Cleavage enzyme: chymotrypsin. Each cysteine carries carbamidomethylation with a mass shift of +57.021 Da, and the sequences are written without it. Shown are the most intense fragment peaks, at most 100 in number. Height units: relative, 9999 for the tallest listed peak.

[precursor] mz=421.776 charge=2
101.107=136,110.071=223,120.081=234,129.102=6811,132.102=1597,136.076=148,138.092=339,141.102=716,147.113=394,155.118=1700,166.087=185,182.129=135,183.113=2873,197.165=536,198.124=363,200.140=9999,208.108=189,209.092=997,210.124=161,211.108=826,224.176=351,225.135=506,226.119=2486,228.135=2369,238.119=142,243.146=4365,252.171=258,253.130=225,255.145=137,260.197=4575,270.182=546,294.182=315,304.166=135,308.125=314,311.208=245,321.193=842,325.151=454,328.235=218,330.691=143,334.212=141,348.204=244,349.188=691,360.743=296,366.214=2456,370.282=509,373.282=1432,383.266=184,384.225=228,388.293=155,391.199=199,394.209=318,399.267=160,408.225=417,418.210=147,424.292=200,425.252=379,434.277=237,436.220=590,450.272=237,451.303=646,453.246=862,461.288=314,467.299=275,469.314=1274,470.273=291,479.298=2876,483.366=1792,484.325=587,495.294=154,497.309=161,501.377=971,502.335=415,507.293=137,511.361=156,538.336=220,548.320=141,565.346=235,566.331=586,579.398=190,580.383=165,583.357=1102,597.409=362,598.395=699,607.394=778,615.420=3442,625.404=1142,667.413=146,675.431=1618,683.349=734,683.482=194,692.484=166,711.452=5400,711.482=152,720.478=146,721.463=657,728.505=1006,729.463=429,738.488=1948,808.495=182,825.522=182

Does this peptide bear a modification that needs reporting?
Negative.

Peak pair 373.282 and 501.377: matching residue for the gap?
A gap of 128.095 fits lysine (K), residue mass 128.095.

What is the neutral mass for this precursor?
It is 841.537 Da, since (m/z − 1.00728) × 2 gives that value.

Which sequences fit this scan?
NLNKIKL (secure, 99%)

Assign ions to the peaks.
101.107 (imm(K)), 132.102 (y1), 200.140 (a2), 210.124 (b2-H2O), 211.108 (b2-NH3), 228.135 (b2), 243.146 (internal-NK), 260.197 (y2), 325.151 (b3-NH3), 370.282 (internal-KIK), 373.282 (y3), 453.246 (b4-NH3), 469.314 (internal-LNKI), 470.273 (b4), 483.366 (y4-H2O), 484.325 (internal-NKIK), 501.377 (y4), 565.346 (b5-H2O), 566.331 (b5-NH3), 583.357 (b5), 598.395 (y5-NH3), 615.420 (y5), 711.452 (b6), 711.482 (y6-NH3), 728.505 (y6)

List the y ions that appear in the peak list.
y1, y2, y3, y4, y5 and y6.